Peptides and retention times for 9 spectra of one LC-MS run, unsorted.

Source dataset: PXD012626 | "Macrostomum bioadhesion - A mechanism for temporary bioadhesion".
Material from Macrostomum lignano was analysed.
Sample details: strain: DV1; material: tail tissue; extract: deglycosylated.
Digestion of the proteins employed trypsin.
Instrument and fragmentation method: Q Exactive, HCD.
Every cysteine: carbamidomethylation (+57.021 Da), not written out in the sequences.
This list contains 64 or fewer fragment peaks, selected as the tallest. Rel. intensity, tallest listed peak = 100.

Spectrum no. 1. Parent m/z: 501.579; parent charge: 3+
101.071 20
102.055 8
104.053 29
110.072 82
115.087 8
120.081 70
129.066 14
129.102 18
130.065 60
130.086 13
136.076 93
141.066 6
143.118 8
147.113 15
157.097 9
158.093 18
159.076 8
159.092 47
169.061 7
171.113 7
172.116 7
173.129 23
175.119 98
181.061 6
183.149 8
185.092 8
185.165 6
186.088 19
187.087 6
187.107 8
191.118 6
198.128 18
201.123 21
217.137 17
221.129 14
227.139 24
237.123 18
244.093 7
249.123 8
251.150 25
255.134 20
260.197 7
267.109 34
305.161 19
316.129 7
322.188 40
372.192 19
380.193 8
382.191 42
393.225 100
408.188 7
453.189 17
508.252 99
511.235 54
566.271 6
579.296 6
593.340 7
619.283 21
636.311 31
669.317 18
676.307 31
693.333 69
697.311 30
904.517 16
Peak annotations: y3+ 393.225; y4+ 508.252; y1+ 175.119; imm(H) 110.072; imm(F) 120.081; y6+ 693.333; b4+ 511.235; imm(W) 159.092; b3+ 382.191; y2+ 322.188; HE internal 267.109; y5+ 636.311; y6-NH3+ 676.307; b5+ 697.311; imm(M) 104.053; LH internal 251.150; y5-NH3+ 619.283; imm(Q) 101.071; GQ internal 186.088; y2-NH3+ 305.161; y1-NH3+ 158.093; a5+ 669.317; a2+ 217.137; HEW internal 453.189; imm(E) 102.055; LG-CO internal 143.118; LHE internal 380.193; QD internal 244.093; LG internal 171.113; EW internal 316.129; LHEW internal 566.271
Hits:
* MLHEWLGQDAFR (near certain, 99%)
RT: 43.3 min

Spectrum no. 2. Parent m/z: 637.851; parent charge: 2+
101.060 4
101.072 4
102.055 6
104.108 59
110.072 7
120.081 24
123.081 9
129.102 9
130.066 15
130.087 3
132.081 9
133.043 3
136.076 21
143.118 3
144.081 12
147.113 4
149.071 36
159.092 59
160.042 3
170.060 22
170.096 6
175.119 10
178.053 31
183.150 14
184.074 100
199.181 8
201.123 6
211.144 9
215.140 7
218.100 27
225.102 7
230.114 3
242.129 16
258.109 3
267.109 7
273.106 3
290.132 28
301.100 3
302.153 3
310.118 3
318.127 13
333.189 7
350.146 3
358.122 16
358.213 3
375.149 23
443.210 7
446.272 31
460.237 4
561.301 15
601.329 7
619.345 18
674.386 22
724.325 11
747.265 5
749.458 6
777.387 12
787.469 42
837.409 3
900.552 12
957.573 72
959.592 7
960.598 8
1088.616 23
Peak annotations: y9+ 957.573; imm(W) 159.092; y7+ 787.469; y4+ 446.272; a2+ 290.132; b3+ 375.149; y10+ 1088.616; y6+ 674.386; y5+ 561.301; b2+ 318.127; y8+ 900.552; y1+ 175.119; y3+ 333.189; MGI internal 302.153
Hits:
* WMGILLDLTGR (near certain, 99%)
RT: 63.3 min

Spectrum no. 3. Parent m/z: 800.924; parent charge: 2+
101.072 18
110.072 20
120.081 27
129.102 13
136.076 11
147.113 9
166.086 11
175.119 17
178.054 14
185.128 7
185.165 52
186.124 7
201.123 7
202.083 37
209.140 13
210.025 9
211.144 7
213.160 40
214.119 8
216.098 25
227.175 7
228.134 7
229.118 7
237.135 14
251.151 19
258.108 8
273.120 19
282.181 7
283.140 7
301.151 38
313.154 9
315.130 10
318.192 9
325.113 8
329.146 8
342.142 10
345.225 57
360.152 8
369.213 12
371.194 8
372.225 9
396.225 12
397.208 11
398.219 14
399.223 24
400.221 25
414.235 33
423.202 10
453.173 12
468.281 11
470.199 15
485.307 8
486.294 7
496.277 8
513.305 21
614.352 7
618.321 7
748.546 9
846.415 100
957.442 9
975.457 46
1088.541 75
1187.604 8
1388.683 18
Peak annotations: y8+ 846.415; y10+ 1088.541; y3+ 345.225; a2+ 185.165; y9+ 975.457; b2+ 213.160; VSN internal 301.151; SN internal 202.083; b4+ 414.235; VSNV internal 400.221; b5+ 513.305; y13+ 1388.683; y1+ 175.119; b4-H2O+ 396.225; b4-NH3+ 397.208; y9-H2O+ 957.442; y11+ 1187.604; b5-NH3+ 496.277; a5+ 485.307; NV internal 214.119; b3-H2O+ 282.181; VSN-H2O internal 283.140; NV-CO internal 186.124; y6+ 618.321
Hits:
* IVSNVIEPMASDGLR (near certain, 99%)
RT: 42.2 min

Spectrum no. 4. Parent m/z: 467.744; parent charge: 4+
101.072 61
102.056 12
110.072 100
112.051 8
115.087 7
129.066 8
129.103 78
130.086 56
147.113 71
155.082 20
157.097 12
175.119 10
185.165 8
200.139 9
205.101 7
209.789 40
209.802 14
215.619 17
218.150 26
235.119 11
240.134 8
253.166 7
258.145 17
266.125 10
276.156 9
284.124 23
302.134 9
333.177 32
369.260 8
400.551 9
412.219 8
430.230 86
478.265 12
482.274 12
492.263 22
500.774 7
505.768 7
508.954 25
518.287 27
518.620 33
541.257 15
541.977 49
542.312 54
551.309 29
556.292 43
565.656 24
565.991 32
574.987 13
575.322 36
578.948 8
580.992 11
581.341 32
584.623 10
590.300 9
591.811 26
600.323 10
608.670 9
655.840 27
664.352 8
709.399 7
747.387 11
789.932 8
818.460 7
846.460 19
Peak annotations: imm(H) 110.072; y4+ 430.230; y1-H2O+ 129.103; y1+ 147.113; imm(Q) 101.072; y1-NH3+ 130.086; b9++ 556.292; b5+ 581.341; y3+ 333.177; b11++ 655.840; b10++ 591.811; PGE internal 284.124; b8++ 492.263; PG internal 155.082; b7+ 846.460; y2-H2O+ 258.145; y4++ 215.619; y5-NH3+ 541.257; imm(E) 102.056; LRPD internal 482.274; QH internal 266.125; y2+ 276.156; y15+++ 590.300; b3+ 369.260; a2+ 185.165; y4-H2O+ 412.219; b6+ 709.399; a7+ 818.460
Hits:
* VLRPDQHHQAQQPGEK (near certain, 99%)
RT: 15.2 min

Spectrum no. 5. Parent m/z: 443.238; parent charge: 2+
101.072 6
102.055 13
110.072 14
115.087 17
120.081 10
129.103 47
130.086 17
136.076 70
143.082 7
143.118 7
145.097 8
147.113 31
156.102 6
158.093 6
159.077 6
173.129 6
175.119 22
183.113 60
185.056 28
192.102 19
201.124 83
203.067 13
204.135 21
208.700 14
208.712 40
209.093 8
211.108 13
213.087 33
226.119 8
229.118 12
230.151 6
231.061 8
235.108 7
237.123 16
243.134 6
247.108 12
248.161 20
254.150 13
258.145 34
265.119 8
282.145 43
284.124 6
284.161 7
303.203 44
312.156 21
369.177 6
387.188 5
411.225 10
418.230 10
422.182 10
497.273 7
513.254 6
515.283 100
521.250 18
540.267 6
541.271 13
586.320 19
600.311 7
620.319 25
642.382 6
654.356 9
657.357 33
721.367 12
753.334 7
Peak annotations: y5+ 515.283; a2+ 201.124; y1-H2O+ 129.103; y3+ 303.203; b3-H2O+ 282.145; y5++ 258.145; y7+ 657.357; y1+ 147.113; y2+ 204.135; PDV internal 312.156; y6+ 586.320; y1-NH3+ 130.086; b2-H2O+ 211.108; a1+ 102.055; b2+ 229.118; y4+ 418.230; y5-H2O+ 497.273; PDVG internal 369.177; APD internal 284.124
Hits:
* EVAAPDVGK (near certain, 99%)
RT: 22.1 min

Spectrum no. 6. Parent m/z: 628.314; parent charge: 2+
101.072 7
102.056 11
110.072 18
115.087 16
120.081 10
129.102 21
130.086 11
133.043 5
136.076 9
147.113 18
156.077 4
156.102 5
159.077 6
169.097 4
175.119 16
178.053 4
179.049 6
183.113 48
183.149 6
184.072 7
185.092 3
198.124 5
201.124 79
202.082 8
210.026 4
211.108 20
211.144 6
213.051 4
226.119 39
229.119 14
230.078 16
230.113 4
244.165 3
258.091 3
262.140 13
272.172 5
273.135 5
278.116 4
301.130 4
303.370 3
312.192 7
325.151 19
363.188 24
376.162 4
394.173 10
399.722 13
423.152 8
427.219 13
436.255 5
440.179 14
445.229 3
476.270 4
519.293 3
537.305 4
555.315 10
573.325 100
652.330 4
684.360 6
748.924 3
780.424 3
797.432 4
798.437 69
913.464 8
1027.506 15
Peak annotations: y5+ 573.325; a2+ 201.124; y7+ 798.437; PQ internal 226.119; y3+ 363.188; y1-H2O+ 129.102; b2-H2O+ 211.108; b3-H2O+ 325.151; y1+ 147.113; ND internal 230.078; y9+ 1027.506; b2+ 229.119; b4-H2O+ 440.179; PLTD internal 427.219; y2+ 262.140; y7++ 399.722; a1+ 102.056; y1-NH3+ 130.086; y5-H2O+ 555.315; y8+ 913.464; ND-CO internal 202.082; imm(Q) 101.072; PLT internal 312.192; y6-NH3+ 684.360; PL-CO internal 183.149; PL internal 211.144; PQPL internal 436.255; PQ-CO internal 198.124; PQPLTD internal 652.330; PQPLT internal 537.305; y4+ 476.270; y7-H2O+ 780.424
Hits:
* EVNDPQPLTDK (near certain, 99%)
RT: 24.3 min

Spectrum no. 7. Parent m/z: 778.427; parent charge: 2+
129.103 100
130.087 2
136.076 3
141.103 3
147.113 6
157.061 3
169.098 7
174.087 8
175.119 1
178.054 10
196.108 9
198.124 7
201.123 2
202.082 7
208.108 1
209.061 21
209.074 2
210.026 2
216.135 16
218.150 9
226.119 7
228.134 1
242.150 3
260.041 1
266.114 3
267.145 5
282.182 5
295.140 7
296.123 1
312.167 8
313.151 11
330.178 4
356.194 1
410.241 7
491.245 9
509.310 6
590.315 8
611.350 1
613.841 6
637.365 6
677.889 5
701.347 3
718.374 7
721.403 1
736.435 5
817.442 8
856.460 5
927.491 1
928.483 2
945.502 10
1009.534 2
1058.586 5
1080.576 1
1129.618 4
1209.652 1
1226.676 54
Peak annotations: y1-H2O+ 129.103; y12+ 1226.676; SK internal 216.135; b3-NH3+ 313.151; y9+ 945.502; y2+ 218.150; y5+ 491.245; y6+ 590.315; y8+ 817.442; b3-H2O+ 312.167; a2+ 174.087; PA internal 169.098; PAIQ internal 410.241; SK-H2O internal 198.124; y7+ 718.374; b2+ 202.082; y12++ 613.841; y1+ 147.113; PAIQVQ internal 637.365; PAIQV internal 509.310; y13++ 677.889; y10+ 1058.586; PAI internal 282.182; y11+ 1129.618; b3+ 330.178; y7-NH3+ 701.347; IQ internal 242.150; PA-CO internal 141.103; y1-NH3+ 130.087; y2-NH3+ 201.123; y9-NH3+ 928.483; b6+ 611.350; QV internal 228.134; QVQ internal 356.194; y9-H2O+ 927.491; b12+ 1209.652; y14++ 721.403
Hits:
* NSKPAIQVQVGSEAK (near certain, 99%)
RT: 25.5 min

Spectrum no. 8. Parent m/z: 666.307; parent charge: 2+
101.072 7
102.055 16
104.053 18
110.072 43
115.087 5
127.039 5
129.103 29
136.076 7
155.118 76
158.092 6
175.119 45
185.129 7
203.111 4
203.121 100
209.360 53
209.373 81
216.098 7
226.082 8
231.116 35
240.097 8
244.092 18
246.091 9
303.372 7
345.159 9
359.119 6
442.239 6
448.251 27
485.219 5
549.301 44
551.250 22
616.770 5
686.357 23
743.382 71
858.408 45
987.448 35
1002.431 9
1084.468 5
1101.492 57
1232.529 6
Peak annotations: a2+ 203.121; y7+ 743.382; y10+ 1101.492; y8+ 858.408; y1+ 175.119; y5+ 549.301; imm(H) 110.072; y9+ 987.448; b2+ 231.116; y4+ 448.251; y6+ 686.357; y10++ 551.250; NE internal 244.092; imm(M) 104.053; imm(E) 102.055; MN internal 246.091; b3+ 345.159; NE-H2O internal 226.082; NE-CO internal 216.098; NED internal 359.119; y1-NH3+ 158.092; y11+ 1232.529; y11++ 616.770; y10-NH3+ 1084.468; y9-H2O++ 485.219
Hits:
* VMNEDGHTSSVR (near certain, 99%)
RT: 16.8 min

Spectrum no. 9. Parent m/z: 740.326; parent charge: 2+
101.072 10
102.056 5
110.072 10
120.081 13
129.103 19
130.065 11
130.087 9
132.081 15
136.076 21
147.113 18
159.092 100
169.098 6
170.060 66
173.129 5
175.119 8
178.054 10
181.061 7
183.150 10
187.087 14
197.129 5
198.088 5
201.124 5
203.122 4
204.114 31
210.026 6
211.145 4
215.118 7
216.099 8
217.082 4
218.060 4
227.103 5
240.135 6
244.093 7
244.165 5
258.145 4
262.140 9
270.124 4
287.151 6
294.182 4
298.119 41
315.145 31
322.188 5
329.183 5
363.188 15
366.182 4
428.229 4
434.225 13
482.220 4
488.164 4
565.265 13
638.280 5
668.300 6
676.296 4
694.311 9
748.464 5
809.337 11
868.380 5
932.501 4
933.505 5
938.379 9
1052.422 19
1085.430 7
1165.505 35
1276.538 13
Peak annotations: imm(W) 159.092; b2-NH3+ 298.119; y10+ 1165.505; b2+ 315.145; y1-H2O+ 129.103; y9+ 1052.422; y1+ 147.113; y3+ 363.188; y5+ 565.265; y11-NH3+ 1276.538; y4+ 434.225; y7+ 809.337; imm(Q) 101.072; y6+ 694.311; y8+ 938.379; y1-NH3+ 130.087; y2+ 262.140; NE-CO internal 216.099; NE internal 244.093; a2+ 287.151; imm(E) 102.056; y11-H2O++ 638.280; TD internal 217.082; b3+ 428.229; y6-H2O+ 676.296; NEDE internal 488.164
Hits:
* WQLNEDEMATDK (near certain, 99%)
RT: 37.4 min